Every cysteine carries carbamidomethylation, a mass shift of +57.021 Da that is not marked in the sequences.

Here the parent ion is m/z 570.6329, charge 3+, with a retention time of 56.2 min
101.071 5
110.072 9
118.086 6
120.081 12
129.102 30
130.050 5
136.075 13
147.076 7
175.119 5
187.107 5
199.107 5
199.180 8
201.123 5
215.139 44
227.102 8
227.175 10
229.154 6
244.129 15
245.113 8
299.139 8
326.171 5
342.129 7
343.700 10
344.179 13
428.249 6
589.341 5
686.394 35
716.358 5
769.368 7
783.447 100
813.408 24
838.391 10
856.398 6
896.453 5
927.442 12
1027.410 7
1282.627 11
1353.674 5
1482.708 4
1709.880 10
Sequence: KVEAPEDSAPPGQKTR
Estimated confidence: confident
Calculated mass: 1708.8744 Da; Mass error: +1.4 ppm; Bonds covered: 9 of 15; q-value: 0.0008; Source protein: Mitotic interactor and substrate of PLK1 (Misp, Q9D279); Position in protein: 587-602; Organism: Mus musculus; Order not shown by the fragments: K1-V2, P5-D7, G12-T15
Annotated peaks:
101.071 5 imm Q
110.072 9 unassigned
118.086 6 unassigned
120.081 12 unassigned
129.102 30 unassigned
130.050 5 unassigned
136.075 13 unassigned
147.076 7 unassigned
175.119 5 y_1
187.107 5 unassigned
199.107 5 PE-CO internal
199.180 8 unassigned
201.123 5 unassigned
215.139 44 unassigned
227.102 8 PE internal
227.175 10 unassigned
229.154 6 unassigned
244.129 15 unassigned
245.113 8 unassigned
299.139 8 unassigned
326.171 5 unassigned
342.129 7 PED internal
343.700 10 y_6²⁺
344.179 13 unassigned
428.249 6 b_4
589.341 5 y_5
686.394 35 y_6
716.358 5 unassigned
769.368 7 b_7
783.447 100 y_7
813.408 24 unassigned
838.391 10 b_8-H2O
856.398 6 b_8
896.453 5 unassigned
927.442 12 b_9
1027.410 7 unassigned
1282.627 11 y_12
1353.674 5 y_13
1482.708 4 y_14
1709.880 10 precursor

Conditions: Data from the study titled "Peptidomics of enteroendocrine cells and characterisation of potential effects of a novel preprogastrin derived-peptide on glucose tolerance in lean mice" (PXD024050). Sample species: Mus musculus. Digestion: none; peptides measured without protease treatment. Data were collected on Q Exactive.